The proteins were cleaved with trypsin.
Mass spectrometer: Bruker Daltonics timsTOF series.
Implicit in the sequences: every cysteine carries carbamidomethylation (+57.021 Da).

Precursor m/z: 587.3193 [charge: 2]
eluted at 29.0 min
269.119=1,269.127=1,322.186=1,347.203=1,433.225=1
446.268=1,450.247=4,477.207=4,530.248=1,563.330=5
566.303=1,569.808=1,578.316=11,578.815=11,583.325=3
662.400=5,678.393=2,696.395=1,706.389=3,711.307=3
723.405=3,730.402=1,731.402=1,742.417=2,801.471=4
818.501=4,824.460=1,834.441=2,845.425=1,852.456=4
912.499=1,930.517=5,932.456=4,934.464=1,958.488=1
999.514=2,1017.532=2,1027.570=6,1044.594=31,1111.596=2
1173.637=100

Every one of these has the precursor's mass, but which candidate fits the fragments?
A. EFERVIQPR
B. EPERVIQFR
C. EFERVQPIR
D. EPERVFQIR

Choice B (EPERVIQFR). b and y ions with a match: 2 for A, 8 for B, 2 for C and 5 for D.

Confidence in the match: 99%
Annotated peaks: precursor 1173.637; y(8) 1044.594; precursor-17^2+ 578.815; precursor-18^2+ 578.316; y(8)-17 1027.570; y(5) 662.400; y(4) 563.330; y(7)-17 930.517; y(3) 450.247; y(6)-17 801.471; y(6) 818.501; b(7) 852.456; b(6)-18 706.389; b(7)-18 834.441; b(8) 999.514; a(7) 824.460; y(3)-17 433.225; y(2) 322.186